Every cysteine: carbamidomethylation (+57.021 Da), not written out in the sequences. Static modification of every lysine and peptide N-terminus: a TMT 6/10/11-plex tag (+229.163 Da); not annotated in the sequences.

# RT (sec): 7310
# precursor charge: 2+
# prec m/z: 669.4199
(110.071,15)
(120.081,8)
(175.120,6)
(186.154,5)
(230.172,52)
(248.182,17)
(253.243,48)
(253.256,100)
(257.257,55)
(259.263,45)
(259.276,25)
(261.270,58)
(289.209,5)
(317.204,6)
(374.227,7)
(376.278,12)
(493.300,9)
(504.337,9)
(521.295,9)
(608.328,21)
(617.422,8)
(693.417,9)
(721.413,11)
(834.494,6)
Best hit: SGFSILQK (0.99)
Mods: only the fixed ones
Chemical formula: C56[13C]8H106N12[15N]2O16
Calculated monoisotopic mass: 1336.8120 Da
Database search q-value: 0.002
Observed mass: 1336.825 Da
Fragment assignments:
Imm-F: 120.081
whole tag: 230.172
a1: 289.209
b1: 317.204
b2: 374.227
y1: 376.278
a3: 493.300
y2: 504.337
b3: 521.295
b4: 608.328
y3: 617.422
a5: 693.417
b5: 721.413
b6: 834.494

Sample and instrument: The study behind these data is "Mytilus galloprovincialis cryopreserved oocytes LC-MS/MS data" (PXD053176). Organism of origin: Mytilus galloprovincialis. The sample: material: oocytes; multiplexed conditions: seawater control, DMSO 1.5 M, ethylene glycol 1.5 M, each cryoprotectant with flash freezing or monitored slow freezing; fraction: 8. Enzyme: trypsin. MS used: LTQ Orbitrap Elite.